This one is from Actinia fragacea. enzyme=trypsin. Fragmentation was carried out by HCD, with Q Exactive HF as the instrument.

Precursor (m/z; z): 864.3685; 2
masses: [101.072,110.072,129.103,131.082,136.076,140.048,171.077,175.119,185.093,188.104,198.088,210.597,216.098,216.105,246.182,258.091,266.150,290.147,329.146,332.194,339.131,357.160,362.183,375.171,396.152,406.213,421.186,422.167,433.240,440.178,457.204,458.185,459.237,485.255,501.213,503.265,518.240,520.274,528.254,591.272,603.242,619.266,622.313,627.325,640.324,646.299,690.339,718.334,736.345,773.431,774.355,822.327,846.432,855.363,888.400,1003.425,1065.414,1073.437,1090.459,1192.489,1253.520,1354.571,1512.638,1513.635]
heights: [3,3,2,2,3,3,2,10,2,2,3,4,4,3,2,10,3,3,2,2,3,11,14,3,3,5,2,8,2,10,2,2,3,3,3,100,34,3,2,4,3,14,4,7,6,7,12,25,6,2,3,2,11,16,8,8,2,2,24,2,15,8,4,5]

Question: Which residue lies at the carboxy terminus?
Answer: Residue: arginine (R).

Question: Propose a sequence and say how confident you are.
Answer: QSGTTYSDNQQPMDR
Confidence: 99%
Alternative assignments: -

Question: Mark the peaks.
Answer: 518.240 y(4) | 1090.459 y(9) | 855.363 prec-H2O++ | 1253.520 y(10) | 357.160 int. QPM | 175.119 y(1) | 888.400 y(7) | 1003.425 y(8) | 1354.571 y(11) | 646.299 y(5) | 1513.635 y(13) 13C | 1512.638 y(13) | 216.098 b(2) | 101.072 a(1) | 774.355 y(6) | 198.088 b(2)-H2O | 136.076 immonium Y | 290.147 y(2) | 501.213 y(4)-NH3 | 457.204 b(5)-H2O | 188.104 a(2) | 421.186 y(3) | 822.327 b(8)-H2O | 1065.414 b(10)-NH3 | 1073.437 y(9)-NH3 | 1192.489 b(11)-H2O | 458.185 b(5)-NH3

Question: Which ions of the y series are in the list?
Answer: y1, y2, y3, y4, y5, y6, y7, y8, y9, y10, y11 and y13.

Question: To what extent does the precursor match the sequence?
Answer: Calculated m/z: 864.3681; error: +0.4 ppm.